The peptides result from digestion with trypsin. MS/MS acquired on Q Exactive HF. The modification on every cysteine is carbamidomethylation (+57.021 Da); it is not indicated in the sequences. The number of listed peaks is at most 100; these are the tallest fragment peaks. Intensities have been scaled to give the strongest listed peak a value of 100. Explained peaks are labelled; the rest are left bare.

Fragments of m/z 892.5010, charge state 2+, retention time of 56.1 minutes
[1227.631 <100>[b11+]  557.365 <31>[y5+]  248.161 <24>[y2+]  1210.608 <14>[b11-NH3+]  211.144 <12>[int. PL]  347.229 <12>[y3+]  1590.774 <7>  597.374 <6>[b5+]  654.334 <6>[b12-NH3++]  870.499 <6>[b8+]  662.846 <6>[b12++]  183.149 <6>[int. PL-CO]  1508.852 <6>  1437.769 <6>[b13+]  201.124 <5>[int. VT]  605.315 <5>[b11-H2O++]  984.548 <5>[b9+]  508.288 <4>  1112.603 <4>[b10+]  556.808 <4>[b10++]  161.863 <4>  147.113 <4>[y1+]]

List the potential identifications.
RLVVETTANQDPLVTK
Est. probability: 99%

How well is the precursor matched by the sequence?
The error is +2.0 ppm relative to the theoretical m/z of 892.4993.